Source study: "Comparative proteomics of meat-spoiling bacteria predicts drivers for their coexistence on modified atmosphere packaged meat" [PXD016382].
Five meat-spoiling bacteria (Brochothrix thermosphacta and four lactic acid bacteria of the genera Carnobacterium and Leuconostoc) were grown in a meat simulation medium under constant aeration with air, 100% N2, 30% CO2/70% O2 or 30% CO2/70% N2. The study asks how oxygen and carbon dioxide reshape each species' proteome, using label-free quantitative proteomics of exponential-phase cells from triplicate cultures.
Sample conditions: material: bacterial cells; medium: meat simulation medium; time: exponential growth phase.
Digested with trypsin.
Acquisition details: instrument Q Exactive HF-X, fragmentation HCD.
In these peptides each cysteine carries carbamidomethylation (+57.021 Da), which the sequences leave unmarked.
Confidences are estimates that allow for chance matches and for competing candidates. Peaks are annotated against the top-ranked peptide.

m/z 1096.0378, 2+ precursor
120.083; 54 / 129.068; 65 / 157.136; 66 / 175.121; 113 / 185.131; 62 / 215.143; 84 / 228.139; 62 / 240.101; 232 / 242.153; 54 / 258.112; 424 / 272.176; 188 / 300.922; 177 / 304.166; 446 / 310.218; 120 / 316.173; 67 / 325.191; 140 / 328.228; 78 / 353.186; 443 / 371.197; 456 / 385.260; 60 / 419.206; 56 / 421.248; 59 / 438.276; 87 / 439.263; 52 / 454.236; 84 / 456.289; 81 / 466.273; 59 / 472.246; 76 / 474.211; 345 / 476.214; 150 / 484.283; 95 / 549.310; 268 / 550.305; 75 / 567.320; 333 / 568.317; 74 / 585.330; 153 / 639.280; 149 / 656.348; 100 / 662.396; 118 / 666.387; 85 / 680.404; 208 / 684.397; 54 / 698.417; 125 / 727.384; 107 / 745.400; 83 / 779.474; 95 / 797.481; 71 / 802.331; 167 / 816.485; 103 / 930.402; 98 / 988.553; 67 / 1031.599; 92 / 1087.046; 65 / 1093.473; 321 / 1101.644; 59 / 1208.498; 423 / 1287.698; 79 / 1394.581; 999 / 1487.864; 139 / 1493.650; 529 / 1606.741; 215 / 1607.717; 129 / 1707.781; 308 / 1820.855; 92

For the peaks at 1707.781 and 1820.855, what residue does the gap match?
Measured gap 113.074 versus residue mass 113.084: a match to leucine or isoleucine (L/I).

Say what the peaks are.
m/z 175.121: y1
m/z 215.143: int(LT)
m/z 240.101: b2-H2O
m/z 242.153: int(QL)
m/z 258.112: b2
m/z 304.166: y2
m/z 310.218: int(LLT-H2O)
m/z 328.228: int(LLT)
m/z 353.186: b3-H2O
m/z 371.197: b3
m/z 456.289: a4
m/z 466.273: b4-H2O
m/z 476.214: y4
m/z 484.283: b4
m/z 567.320: b5-H2O
m/z 585.330: b5
m/z 639.280: y5
m/z 680.404: b6-H2O
m/z 698.417: b6
m/z 779.474: b7-H2O
m/z 797.481: b7
m/z 930.402: y7
m/z 1093.473: y8
m/z 1208.498: y9
m/z 1394.581: y10
m/z 1493.650: y11
m/z 1606.741: y12
m/z 1707.781: y13
m/z 1820.855: y14

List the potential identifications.
EQLLTLVWDYQYYGDER, highly likely, 85% or EQLLTIVWDYQYYGDER, less likely, 10%

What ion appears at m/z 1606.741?
Ion: y12. m/z: 1606.741. Corresponds to the last 12 residues (LVWDYQYYGDER), charge 1+.

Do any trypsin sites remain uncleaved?
No, none.

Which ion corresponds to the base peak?
Assignment for m/z 1394.581: y10, i.e. the last 10 residues (WDYQYYGDER), charge 1+.

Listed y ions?
y1, y2, y4, y5, y7, y8, y9, y10, y11, y12, y13 and y14.